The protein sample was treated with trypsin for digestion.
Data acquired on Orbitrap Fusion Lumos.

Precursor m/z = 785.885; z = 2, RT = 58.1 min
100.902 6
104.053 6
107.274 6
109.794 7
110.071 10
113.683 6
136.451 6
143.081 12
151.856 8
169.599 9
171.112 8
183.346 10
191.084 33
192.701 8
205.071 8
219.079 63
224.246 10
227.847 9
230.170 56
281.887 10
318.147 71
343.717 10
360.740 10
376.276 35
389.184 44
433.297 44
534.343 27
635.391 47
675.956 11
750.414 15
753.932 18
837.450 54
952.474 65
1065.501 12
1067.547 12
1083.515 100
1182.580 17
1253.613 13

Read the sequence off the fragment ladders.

Since the precursor at m/z 785.885 has charge 2+, its neutral mass is 1569.755 Da.

y ions: C-terminus first, starting mass water plus a proton (19.018):
y1 376.276: +357.258 = K(+229.16)
y2 433.297: +57.021 = G
y3 534.343: +101.046 = T
y4 635.391: +101.048 = T
y5 750.414: +115.023 = D
y6 837.450: +87.036 = S
y7 952.474: +115.024 = D
y8 1083.515: +131.041 = M
y9 1182.580: +99.065 = V
y10 1253.613: +71.033 = A
Spacing between the final y ion and MH+: 317.15 = a gap that this step does not resolve

Here is the b series, read from the N-terminus and starting from a proton (1.007):
b2 219.079: +218.072 = possibly A + M(+15.99), or M + S
b3 318.147: +99.068 = V
b4 389.184: +71.037 = A

Together the steps give [218.072 Da]VAVMDSDTTGK[TMT6plex], with each open stretch written as its mass.

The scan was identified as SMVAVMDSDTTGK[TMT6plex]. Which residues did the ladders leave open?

SM accounts for the 218.072 gap (calc. 218.073).
Peptide mass: 1569.758 Da (calculated).

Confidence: 0.99
Peak assignments:
y(1) +K[TMT6plex] 376.276
y(2) +G 433.297
y(3) +T 534.343
y(4) +T 635.391
y(5) +D 750.414
y(6) +S 837.450
y(7) +D 952.474
y(8) +M 1083.515
y(9) +V 1182.580
y(10) +A 1253.613
b(2) +SM 219.079
b(3) +V 318.147
b(4) +A 389.184
y(8)-H2O 1065.501
a(2) 191.084
int. VA 171.112
immonium M 104.053
whole tag 230.170